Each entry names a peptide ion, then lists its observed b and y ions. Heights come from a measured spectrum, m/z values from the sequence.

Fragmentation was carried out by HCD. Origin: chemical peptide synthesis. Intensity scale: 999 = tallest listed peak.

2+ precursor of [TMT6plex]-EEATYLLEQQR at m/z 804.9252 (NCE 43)
175.119/819 <y1>
303.178/150 <y2>
359.213/649 <b1>
431.236/450 <y3>
488.255/589 <b2>
559.292/470 <b3>
560.279/270 <y4>
660.340/929 <b4>
673.363/190 <y5>
786.447/120 <y6>
823.404/999 <b5>
936.488/509 <b6>
949.510/100 <y7>
1049.572/120 <b7>
1050.558/100 <y8>
1121.595/150 <y9>
1178.614/60 <b8>
1250.638/130 <y10>
1434.731/100 <b10>

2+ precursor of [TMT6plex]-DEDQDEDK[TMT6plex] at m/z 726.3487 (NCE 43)
345.197/829 <b1>
376.276/849 <y1>
474.240/280 <b2>
491.303/110 <y2>
589.267/999 <b3>
620.345/260 <y3>
717.325/110 <b4>
735.372/150 <y4>
832.352/539 <b5>
961.395/80 <b6>
1076.422/120 <b7>

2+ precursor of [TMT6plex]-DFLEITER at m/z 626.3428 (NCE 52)
175.119/879 <y1>
304.162/110 <y2>
345.197/999 <b1>
405.209/90 <y3>
492.266/779 <b2>
518.293/90 <y4>
605.350/370 <b3>
647.336/20 <y5>
734.392/270 <b4>
760.420/10 <y6>
907.488/30 <y7>

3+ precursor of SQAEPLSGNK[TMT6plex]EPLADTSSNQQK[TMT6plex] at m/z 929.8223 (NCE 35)
216.098/999 <b2>
287.135/599 <b3>
376.276/500 <y1>
416.178/90 <b4>
504.334/310 <y2>
632.393/180 <y3>
709.378/40 <y11(2+)>
746.436/180 <y4>
833.468/220 <y5>
952.528/70 <y13(2+)>
1009.550/30 <y14(2+)>
1021.548/350 <y7>
1038.060/160 <y15(2+)>
1081.576/200 <y16(2+)>
1136.574/240 <y8>
1138.118/30 <y17(2+)>
1142.566/40 <b20(2+)>
1186.645/450 <y18(2+)>
1207.612/210 <y9>
1286.685/60 <y20(2+)>
1370.711/50 <b11>
1417.748/360 <y11>

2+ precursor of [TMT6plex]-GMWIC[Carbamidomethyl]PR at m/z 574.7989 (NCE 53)
175.119/330 <y1>
272.172/360 <y2>
287.192/539 <b1>
418.232/999 <b2>
432.202/60 <y3>
545.286/30 <y4>
604.311/370 <b3>
717.396/20 <b4>
731.366/20 <y5>

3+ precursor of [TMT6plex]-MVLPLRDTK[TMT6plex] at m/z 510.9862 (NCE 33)
361.211/178 <b1>
374.729/54 <y4(2+)>
376.276/357 <y1>
460.279/392 <b2>
470.304/232 <b6(2+)>
477.323/464 <y2>
479.798/339 <y6(2+)>
527.818/482 <b7(2+)>
536.340/107 <y7(2+)>
573.363/999 <b3>
578.341/107 <b8(2+)>
585.874/285 <y8(2+)>
592.350/446 <y3>
783.500/89 <b5>

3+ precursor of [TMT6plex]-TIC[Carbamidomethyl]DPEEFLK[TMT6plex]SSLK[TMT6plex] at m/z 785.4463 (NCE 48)
331.218/999 <b1>
376.276/450 <y1>
444.302/250 <b2>
489.360/120 <y2>
510.845/30 <y5(2+)>
567.387/20 <y6(2+)>
576.392/80 <y3>
604.333/130 <b3>
640.921/10 <y7(2+)>
663.424/180 <y4>
705.442/20 <y8(2+)>
719.360/609 <b4>
818.490/30 <y10(2+)>
945.455/50 <b6>
1020.682/30 <y5>
1074.497/50 <b7>
1221.566/10 <b8>

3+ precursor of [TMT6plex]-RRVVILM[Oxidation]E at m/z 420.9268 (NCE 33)
148.060/190 <y1>
193.639/20 <b1(2+)>
271.690/50 <b2(2+)>
295.096/50 <y2>
321.224/30 <b3(2+)>
370.758/220 <b4(2+)>
427.300/689 <b5(2+)>
483.842/999 <b6(2+)>
557.360/120 <b7(2+)>
740.509/20 <b4>
853.593/30 <b5>

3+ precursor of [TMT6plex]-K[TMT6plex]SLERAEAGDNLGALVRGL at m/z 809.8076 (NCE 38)
132.102/70 <y1>
189.123/70 <y2>
294.218/90 <b1(2+)>
337.734/50 <b2(2+)>
345.224/80 <y3>
394.276/70 <b3(2+)>
399.763/20 <y8(2+)>
444.293/110 <y4>
458.797/130 <b4(2+)>
536.848/200 <b5(2+)>
587.428/260 <b1>
636.887/260 <b7(2+)>
672.406/50 <b8(2+)>
685.436/210 <y7>
700.917/100 <b9(2+)>
756.418/160 <y15(2+)>
758.430/999 <b10(2+)>
787.544/40 <b3>
815.452/290 <b11(2+)>
820.939/40 <y16(2+)>
871.994/90 <b12(2+)>
900.504/330 <b13(2+)>
912.562/699 <y9>
916.587/70 <b4>
920.997/50 <y18(2+)>
936.023/380 <b14(2+)>
992.565/170 <b15(2+)>
1027.589/60 <y10>
1042.099/60 <b16(2+)>
1084.611/130 <y11>
1155.648/190 <y12>
1284.691/80 <y13>
1355.728/90 <y14>